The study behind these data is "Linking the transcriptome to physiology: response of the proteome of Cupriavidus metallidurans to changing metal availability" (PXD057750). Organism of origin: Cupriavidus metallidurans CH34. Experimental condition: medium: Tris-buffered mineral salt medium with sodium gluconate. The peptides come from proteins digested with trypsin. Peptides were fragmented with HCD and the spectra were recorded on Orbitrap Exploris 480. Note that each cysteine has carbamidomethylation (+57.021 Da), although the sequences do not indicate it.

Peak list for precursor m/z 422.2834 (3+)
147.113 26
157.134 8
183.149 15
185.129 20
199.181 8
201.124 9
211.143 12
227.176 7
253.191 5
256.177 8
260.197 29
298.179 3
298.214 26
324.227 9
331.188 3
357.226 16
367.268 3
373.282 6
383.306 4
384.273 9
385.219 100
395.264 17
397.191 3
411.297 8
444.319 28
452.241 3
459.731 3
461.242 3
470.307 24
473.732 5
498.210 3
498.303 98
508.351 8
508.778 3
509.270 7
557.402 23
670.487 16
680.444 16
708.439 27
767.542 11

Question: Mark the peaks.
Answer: 147.113 y1+ +K, 260.197 y2+ +I, 373.282 y3+ +I, 444.319 y4+ +A, 557.402 y5+ +I, 670.487 y6+ +L, 767.542 y7+ +P, 384.273 y7++, 256.177 b2+ +RV, 385.219 b3+ +E, 498.303 b4+ +I, 298.179 b5++ +P, 708.439 b6+ +L, 357.226 a3+, 470.307 a4+, 680.444 a6+, 157.134 int. IA-CO, 183.149 int. IP-CO, 185.129 int. IA, 199.181 int. LI-CO, 211.143 int. IP, 227.176 int. LI, 298.214 int. LIA, 324.227 int. IPL, 395.264 int. PLIA, 411.297 int. LIAI, 508.351 int. PLIAI

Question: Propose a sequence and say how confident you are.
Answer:
* RVEIPLIAIIK	99%